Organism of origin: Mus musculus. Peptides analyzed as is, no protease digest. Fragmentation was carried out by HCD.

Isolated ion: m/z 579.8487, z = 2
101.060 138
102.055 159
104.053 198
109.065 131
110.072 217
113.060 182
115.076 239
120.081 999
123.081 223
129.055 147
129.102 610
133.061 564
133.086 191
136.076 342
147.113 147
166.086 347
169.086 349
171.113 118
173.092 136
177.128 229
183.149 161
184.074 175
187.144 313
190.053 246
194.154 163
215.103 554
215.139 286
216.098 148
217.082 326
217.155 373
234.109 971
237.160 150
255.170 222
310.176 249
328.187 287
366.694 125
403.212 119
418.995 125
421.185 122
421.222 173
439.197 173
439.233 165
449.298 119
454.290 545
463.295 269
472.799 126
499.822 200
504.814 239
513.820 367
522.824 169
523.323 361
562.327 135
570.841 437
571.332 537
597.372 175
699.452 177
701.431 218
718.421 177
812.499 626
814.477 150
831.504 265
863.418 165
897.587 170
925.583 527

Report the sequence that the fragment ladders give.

For the precursor at m/z 579.8487 in charge state 2+, the neutral mass is 1157.683 Da.

Take water plus a proton (19.018) as the start and read the y series from the C-terminus:
y1 133.061: +114.043 = N
y2 234.109: +101.048 = T
y ion 718.421: +484.312 = a gap, not read here
y ion 831.504: +113.083 = L/I
Taking the last y ion from MH+ leaves 327.19 = a gap, not read here

The b series goes from the N-terminus, and its starting value is a proton (1.007):
b2 215.103: +214.096 = a gap that fits D + V (order open)
b3 328.187: +113.084 = L/I
b5 597.372: +269.185 = a gap that fits L/I + R (order open)
b7 812.499: +215.127 = a gap that fits K + S (order open)
b8 925.583: +113.084 = L/I
Gap between the last b ion and the whole peptide (MH+, less water): 215.10 = a gap that fits N + T, or Q + S (order open)

The complement of y 718.421 lies 156.10 from b 597.372: R

So far the sequence reads <gap 214.096>LLR<gap 215.127>LTN, with masses in place of the unread parts. L is written for L/I.

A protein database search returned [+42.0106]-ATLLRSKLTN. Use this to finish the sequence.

214.096 Da is [+42.0106]-AT, whose residues add up to 214.095.
215.127 Da is SK, whose residues add up to 215.127.
Total: 1157.677 Da calculated, 1157.683 Da from the precursor.

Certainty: high, 99%
Labelled peaks: 133.06 y1 +N, 234.11 y2 +T, 718.42 y6, 831.50 y7 +L, 472.80 y8++ +L, 523.32 y9++ +T, 215.10 b2 +[+42.0106]-AT, 328.19 b3 +L, 597.37 b5 +LR, 812.50 b7 +SK, 925.58 b8 +L, 463.30 b8++, 513.82 b9++ +T, 216.10 y2-H2O, 217.08 y2-NH3, 814.48 y7-NH3, 310.18 b3-H2O, 454.29 b8-H2O++, 504.81 b9-H2O++, 897.59 a8, 570.84 precursor-H2O++, 571.33 precursor-NH3++, 187.14 TL-CO internal, 215.14 TL internal